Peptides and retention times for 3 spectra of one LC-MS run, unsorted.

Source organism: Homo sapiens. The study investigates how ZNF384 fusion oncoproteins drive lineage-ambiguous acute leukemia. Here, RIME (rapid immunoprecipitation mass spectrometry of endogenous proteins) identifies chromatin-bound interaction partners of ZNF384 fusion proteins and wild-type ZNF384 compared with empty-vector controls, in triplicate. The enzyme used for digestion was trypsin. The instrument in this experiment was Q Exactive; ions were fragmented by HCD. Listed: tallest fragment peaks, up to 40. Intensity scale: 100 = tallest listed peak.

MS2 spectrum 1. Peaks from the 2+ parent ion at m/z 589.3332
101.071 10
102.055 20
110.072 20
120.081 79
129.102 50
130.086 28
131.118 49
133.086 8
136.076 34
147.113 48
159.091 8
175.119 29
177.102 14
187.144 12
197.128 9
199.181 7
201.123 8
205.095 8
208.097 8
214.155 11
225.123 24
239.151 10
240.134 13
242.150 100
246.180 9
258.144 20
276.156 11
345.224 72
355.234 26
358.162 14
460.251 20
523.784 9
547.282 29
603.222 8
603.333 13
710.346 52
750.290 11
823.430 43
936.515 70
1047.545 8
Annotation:
175.119: y1 +R
345.224: y3 +GI
460.251: y4 +N[Deamidated]
547.282: y5 +S
710.346: y6 +Y
823.430: y7 +L
936.515: y8 +L
242.150: b2 +LQ
355.234: b3 +L
1047.545: y9-NH3
523.784: y9-H2O++
225.123: b2-NH3
214.155: a2
101.071: Q immonium
136.076: Y immonium
Likeliest peptide: LQLLYSN[Deamidated]GIR - 99%
RT (min): 59.3

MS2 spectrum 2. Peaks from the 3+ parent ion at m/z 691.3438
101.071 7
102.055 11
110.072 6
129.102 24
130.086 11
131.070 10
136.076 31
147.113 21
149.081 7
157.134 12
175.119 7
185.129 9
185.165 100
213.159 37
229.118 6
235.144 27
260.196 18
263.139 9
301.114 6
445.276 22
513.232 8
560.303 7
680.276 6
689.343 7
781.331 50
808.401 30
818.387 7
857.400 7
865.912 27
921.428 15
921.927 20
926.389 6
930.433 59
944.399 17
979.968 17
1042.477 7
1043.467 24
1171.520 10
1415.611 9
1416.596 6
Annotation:
147.113: y1 +K
260.196: y2 +L
445.276: y4 +GQ
560.303: y5 +D
689.343: y6 +E
818.387: y7 +E
808.401: y14++
865.912: y15++ +N[Deamidated]
930.433: y16++ +E
979.968: y17++ +V
213.159: b2 +IV
129.102: y1-H2O
130.086: y1-NH3
857.400: y15-NH3++
921.428: y16-H2O++
921.927: y16-NH3++
185.165: a2
229.118: int VE
301.114: int N[Deamidated]GQ
101.071: Q immonium
102.055: E immonium
Likeliest peptide: IVEN[Deamidated]GQERVEVEEDGQLK - 99%
RT (min): 40.7

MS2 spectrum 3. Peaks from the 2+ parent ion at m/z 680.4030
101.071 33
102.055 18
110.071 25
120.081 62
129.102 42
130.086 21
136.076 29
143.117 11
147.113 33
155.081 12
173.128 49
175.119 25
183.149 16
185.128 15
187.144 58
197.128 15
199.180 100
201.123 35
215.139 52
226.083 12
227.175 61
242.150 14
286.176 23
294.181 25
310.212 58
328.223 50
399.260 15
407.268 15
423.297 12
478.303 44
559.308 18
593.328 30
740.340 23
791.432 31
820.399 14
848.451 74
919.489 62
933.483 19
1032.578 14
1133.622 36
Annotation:
147.113: y1 +K
294.181: y2 +F
407.268: y3 +I
478.303: y4 +A
593.328: y5 +N[Deamidated]
791.432: y7 +PT
848.451: y8 +G
919.489: y9 +A
1032.578: y10 +L
1133.622: y11 +T
227.175: b2 +II
328.223: b3 +T
129.102: y1-H2O
130.086: y1-NH3
310.212: b3-H2O
423.297: b4-H2O
199.180: a2
155.081: int GP
185.128: int LA
187.144: int IT-CO
197.128: int IT-H2O
215.139: int IT
242.150: int LAG
286.176: int TLA
399.260: int ITLA
120.081: F immonium
Likeliest peptide: IITLAGPTN[Deamidated]AIFK - 99%
RT (min): 68.4